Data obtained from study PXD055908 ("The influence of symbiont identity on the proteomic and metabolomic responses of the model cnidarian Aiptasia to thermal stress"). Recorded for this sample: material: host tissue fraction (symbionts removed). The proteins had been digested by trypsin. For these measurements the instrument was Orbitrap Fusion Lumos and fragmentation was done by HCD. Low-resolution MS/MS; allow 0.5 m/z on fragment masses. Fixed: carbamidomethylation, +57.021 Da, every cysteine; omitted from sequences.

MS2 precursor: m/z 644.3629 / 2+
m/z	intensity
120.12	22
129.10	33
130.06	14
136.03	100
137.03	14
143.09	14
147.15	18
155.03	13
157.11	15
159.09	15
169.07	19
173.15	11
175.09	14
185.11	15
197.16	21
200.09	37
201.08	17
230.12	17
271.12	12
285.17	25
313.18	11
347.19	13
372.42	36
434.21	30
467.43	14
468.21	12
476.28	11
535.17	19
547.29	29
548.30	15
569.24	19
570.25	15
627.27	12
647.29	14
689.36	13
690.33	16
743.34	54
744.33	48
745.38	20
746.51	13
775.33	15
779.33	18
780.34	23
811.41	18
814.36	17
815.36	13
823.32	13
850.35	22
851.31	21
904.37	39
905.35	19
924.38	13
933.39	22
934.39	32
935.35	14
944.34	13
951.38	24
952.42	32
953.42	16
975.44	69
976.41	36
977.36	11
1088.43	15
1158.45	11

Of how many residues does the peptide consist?
Its length is 13 residues.

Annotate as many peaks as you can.
147.15  y1 +K
347.19  y3 +SI
434.21  y4 +S
547.29  y5 +L
775.33  y7 +EV
904.37  y8 +E
975.44  y9 +A
1088.43  y10 +I
200.09  b3 +AGA
313.18  b4 +I
285.17  a4
129.10  b2 or y1-H2O
905.35  y8 isotope
976.41  y9 isotope

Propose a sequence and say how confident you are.
AGAIAEEVLSSIK
Confidence: very strong
Could also be: none found